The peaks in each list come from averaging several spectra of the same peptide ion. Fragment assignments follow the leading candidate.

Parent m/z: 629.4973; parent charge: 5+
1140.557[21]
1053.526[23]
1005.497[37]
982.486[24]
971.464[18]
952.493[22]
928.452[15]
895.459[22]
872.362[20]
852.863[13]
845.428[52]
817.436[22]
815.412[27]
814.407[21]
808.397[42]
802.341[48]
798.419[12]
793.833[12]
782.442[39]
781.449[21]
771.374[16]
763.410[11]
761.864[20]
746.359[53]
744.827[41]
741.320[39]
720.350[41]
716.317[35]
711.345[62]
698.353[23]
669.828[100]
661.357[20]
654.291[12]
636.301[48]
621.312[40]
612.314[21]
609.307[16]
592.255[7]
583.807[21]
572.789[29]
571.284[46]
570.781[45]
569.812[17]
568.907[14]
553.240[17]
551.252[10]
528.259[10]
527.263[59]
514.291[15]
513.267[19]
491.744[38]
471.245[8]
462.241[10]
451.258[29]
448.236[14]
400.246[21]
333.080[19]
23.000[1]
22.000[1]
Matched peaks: 400.246 is y4 | 514.291 is y5 | 661.357 is y6 | 798.419 is y7 | 895.459 is y8 | 448.236 is y8^2+ | 952.493 is y9 | 1140.557 is y11 | 570.781 is y11^2+ | 636.301 is y12^2+ | 716.317 is y13^2+ | 744.827 is y14^2+ | 802.341 is y15^2+ | 852.863 is y16^2+ | 568.907 is y16^3+ | 462.241 is b5 | 609.307 is b6 | 746.359 is b7 | 845.428 is b8 | 982.486 is b9 | 491.744 is b9^2+ | 1053.526 is b10 | 527.263 is b10^2+ | 583.807 is b11^2+ | 612.314 is b12^2+ | 669.828 is b13^2+ | 720.350 is b14^2+ | 793.833 is y15-NH3^2+ | 711.345 is b14-H2O^2+ | 761.864 is b15-H2O^2+ | 817.436 is a8 | 333.080 is N(+0.98)GC(+57.02) internal | 571.284 is y11^2+ iso1
Potential peptides: {"PGLHGFHVHALGDTTN(+0.98)GC(+57.02)MSTGPHFNPVGK": "99%"}
Matched intensity: 66%; Backbone bonds with an ion: 21 of 29; Protein: Superoxide dismutase [Cu-Zn] 2 (SODCC.1, P11428); Taxon: Zea mays

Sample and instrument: The sample was taken from Zea mays. Fragment ions were generated by CID.